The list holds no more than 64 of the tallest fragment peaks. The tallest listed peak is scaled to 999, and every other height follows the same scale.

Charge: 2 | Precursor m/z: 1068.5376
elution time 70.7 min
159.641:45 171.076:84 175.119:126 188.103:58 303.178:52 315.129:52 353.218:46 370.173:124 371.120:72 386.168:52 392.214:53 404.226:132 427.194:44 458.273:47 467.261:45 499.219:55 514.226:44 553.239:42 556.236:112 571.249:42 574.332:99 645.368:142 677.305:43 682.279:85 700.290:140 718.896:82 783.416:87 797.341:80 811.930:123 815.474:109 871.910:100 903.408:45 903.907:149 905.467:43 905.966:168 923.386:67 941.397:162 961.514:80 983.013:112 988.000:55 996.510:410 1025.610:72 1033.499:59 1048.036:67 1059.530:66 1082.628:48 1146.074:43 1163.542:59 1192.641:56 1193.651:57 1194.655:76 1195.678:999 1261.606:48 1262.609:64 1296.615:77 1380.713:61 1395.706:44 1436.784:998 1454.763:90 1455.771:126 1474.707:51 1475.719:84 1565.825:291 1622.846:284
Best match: not identified
Observed mass: 2135.061 Da

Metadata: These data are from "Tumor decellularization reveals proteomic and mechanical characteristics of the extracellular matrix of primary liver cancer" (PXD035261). Organism(s): Homo sapiens. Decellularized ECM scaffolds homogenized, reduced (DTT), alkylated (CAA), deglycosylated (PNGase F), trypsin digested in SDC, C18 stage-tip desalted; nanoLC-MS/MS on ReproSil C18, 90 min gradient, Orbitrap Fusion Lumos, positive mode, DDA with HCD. Proteins were cut into peptides with trypsin. Note that the data were acquired on Orbitrap Fusion Lumos with HCD fragmentation.